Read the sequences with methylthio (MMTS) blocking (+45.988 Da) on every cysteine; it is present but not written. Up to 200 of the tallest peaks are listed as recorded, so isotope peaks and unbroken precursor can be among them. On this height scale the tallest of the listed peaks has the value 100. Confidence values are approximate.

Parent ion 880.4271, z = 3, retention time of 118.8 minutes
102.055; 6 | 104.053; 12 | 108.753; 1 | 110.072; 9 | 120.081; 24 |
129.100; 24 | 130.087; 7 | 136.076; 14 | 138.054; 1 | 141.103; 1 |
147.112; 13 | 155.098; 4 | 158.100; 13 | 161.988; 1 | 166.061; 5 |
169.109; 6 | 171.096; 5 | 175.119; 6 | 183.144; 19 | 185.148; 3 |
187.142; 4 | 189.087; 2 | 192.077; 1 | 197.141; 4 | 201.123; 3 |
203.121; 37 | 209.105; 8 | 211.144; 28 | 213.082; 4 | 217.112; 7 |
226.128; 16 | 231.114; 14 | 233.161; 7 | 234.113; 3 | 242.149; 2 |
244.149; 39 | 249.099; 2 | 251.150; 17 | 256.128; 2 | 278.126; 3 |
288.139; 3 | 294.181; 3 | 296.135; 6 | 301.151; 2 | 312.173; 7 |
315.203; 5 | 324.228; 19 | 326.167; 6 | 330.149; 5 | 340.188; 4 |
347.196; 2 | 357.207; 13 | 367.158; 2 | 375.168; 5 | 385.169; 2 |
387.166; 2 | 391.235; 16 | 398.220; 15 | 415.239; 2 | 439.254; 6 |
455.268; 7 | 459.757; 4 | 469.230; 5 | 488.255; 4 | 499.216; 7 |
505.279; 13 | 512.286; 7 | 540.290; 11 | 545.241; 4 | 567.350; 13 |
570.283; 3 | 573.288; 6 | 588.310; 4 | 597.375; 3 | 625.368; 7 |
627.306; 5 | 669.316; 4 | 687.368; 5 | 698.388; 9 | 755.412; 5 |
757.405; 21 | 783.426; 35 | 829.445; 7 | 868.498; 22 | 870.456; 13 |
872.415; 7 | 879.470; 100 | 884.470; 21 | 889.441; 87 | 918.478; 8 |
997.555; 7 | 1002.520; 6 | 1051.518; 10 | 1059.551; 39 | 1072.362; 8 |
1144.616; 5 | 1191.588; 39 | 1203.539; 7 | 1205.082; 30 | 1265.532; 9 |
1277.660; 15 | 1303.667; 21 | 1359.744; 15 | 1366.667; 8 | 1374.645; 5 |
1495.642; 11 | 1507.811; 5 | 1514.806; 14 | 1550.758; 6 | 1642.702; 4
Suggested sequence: MVGSYGPRPEEYEFLTPIEEAPK (99%)
Modifications: none
Theoretical neutral mass: 2638.2625 Da
Precursor mass error: -1.1 ppm
Share of listed intensity explained: 25%
Bonds covered: 12 of 22
Protein's organism: Gallus gallus
Measured neutral mass: 2638.259 Da
Cleavage: one end was not made by the enzyme
Order not shown by the fragments: M1-V2, G6-E11, Y12-E13, P17-I18, A21-P22
Annotation: 102.06 = immonium E; 104.05 = immonium M; 120.08 = immonium F; 129.10 = y1-H2O; 130.09 = y1-NH3; 136.08 = immonium Y; 147.11 = y1; 203.12 = a2; 231.11 = b2; 288.14 = b3; 315.20 = y3; 340.19 = PIE internal; 375.17 = b4; 469.23 = PIEE internal; 573.29 = y5; 783.43 = y7; 884.47 = y8; 997.56 = y9; 1051.52 = y18^2; 1144.62 = y10; 1203.54 = b11; 1205.08 = y21^2; 1495.64 = b13; 1642.70 = b14

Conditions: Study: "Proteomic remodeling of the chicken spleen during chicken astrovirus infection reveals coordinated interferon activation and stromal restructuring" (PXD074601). This one is from Gallus gallus. The sample: strain: specific-pathogen-free White Leghorn; material: spleen; time: 4 days post-infection. The sample was digested using trypsin. MS/MS acquired on Q Exactive.